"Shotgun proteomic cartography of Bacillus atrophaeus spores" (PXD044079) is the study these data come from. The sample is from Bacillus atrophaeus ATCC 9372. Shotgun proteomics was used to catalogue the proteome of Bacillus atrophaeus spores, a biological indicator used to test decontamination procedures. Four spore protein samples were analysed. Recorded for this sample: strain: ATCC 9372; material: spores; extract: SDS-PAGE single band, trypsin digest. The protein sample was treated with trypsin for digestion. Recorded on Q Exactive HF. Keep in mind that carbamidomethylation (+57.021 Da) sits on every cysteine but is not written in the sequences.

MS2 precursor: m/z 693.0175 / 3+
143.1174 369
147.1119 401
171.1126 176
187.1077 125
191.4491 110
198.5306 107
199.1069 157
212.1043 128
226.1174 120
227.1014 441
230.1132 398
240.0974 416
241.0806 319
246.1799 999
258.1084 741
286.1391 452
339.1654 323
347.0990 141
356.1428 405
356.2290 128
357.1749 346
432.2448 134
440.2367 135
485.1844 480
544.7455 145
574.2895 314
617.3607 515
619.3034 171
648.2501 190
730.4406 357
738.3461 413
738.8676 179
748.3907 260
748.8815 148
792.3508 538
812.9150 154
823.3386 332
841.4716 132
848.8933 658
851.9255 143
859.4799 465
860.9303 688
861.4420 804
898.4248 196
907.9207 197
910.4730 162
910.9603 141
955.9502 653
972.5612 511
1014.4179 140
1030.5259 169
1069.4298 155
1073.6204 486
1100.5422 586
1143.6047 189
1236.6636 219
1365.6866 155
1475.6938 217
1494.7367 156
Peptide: QEVPEEEYTIELGKADVK
Confidence: high
Modifications: none
Monoisotopic mass: 2076.0263 Da
Mass error: +2.1 ppm
Matched intensity: 63%
Bonds covered: 12 of 17
From protein: Pyruvate dehydrogenase (E1 subunit beta) (BATR1942_05065, A0ABN3ZBK5)
Residues: 182-199
Species: Bacillus atrophaeus
Order not shown by the fragments: Q1-E2, P4-E5, G13-K14, A15-D16
Peak assignments:
143.1174,int. LG-CO
147.1119,y1
171.1126,int. LG
199.1069,int. PE-CO
227.1014,int. PE
230.1132,a2
240.0974,b2-H2O
241.0806,b2-NH3
246.1799,y2
258.1084,b2
286.1391,int. ADV
339.1654,b3-H2O
356.1428,int. PEE
357.1749,b3
432.2448,y4
485.1844,int. PEEE
574.2895,y15 3+
617.3607,y6
648.2501,int. PEEEY
730.4406,y7
738.8676,y13-H2O 2+
823.3386,b7-H2O
841.4716,y8-H2O
851.9255,y15-H2O 2+
859.4799,y8
860.9303,y15 2+
907.9207,b16-NH3 2+
910.4730,y16 2+
972.5612,y9
1073.6204,y10
1236.6636,y11
1494.7367,y13